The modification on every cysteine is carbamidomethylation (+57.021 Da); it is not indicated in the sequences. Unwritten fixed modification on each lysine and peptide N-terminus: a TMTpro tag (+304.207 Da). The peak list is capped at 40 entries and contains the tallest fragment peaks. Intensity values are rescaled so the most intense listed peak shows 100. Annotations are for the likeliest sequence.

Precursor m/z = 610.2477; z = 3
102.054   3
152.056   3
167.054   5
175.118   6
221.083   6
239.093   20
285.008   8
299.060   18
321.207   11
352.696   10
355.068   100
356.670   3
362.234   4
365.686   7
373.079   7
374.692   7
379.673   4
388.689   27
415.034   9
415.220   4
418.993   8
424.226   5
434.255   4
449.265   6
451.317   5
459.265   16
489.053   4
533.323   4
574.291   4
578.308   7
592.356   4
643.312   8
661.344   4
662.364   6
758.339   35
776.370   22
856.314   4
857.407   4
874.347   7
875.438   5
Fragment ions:
175.118 y1
459.265 y5
574.291 y6
856.314 y8
362.234 b1
449.265 b2
578.308 b3
874.347 b5
643.312 y7-H3PO4
758.339 y8-H3PO4
379.673 y8-H3PO4^2
857.407 y9-H3PO4
661.344 b4-H3PO4
776.370 b5-H3PO4
875.438 b6-H3PO4
102.054 immonium E
Top candidate: GSET(+79.97)DVDS(+79.97)DGGAVR 98%
Formula: C60[13C]7H112N18[15N]2O35P2
Error: -2.0 ppm
Cleavages seen: 8 of 13
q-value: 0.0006

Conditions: The sample: fraction: 1. Digestion protease: trypsin. The data were collected using HCD fragmentation.